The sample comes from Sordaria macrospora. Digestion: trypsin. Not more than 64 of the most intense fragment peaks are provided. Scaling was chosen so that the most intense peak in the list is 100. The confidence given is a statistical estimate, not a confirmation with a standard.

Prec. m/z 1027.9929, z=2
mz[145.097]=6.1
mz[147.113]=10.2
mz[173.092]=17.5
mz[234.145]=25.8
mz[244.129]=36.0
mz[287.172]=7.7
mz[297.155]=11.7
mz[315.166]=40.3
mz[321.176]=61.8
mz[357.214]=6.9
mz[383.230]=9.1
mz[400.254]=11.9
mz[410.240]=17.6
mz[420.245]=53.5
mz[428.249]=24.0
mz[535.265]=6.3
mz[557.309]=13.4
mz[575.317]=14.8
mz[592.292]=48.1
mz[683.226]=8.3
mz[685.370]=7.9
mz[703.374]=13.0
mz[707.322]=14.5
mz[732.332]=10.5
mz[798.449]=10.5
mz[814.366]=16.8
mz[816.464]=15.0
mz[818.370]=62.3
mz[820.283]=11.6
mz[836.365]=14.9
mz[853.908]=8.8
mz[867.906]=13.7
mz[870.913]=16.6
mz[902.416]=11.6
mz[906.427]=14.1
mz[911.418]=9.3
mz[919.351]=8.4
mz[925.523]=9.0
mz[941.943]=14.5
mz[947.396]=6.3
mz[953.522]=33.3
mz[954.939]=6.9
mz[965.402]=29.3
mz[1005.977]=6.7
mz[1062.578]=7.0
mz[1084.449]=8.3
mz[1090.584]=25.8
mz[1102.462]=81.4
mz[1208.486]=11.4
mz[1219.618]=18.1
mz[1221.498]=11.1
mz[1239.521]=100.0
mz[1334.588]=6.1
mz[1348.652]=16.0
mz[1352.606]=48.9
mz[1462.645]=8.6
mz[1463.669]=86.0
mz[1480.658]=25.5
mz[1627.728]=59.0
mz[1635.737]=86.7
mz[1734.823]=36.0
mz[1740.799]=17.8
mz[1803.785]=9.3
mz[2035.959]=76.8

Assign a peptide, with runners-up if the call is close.
TAAALFQLHHEEDGDVSSK (very high, 99%)

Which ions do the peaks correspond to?
145.10,a2
147.11,y1
173.09,b2
234.15,y2
244.13,b3
287.17,a4
297.16,b4-18
315.17,b4
321.18,y3
400.25,a5
410.24,b5-18
420.25,y4
428.25,b5
535.27,y5
557.31,b6-18
575.32,b6
592.29,y6
685.37,b7-18
703.37,b7
707.32,y7
732.33,y13-17^2
798.45,b8-18
814.37,y14^2
816.46,b8
818.37,b15^2
836.37,y8
867.91,b16^2
870.91,y15^2
902.42,b17-18^2
906.43,y16^2
911.42,b17^2
925.52,a9
941.94,y17^2
947.40,y9-18
953.52,b9
954.94,b18^2
965.40,y9
1062.58,a10
1084.45,y10-18
1090.58,b10
1102.46,y10
1219.62,b11
1221.50,y11-18
1239.52,y11
1334.59,y12-18
1348.65,b12
1352.61,y12
1462.65,y13-18
1480.66,y13
1627.73,y14
1635.74,b15
1734.82,b16
1740.80,y15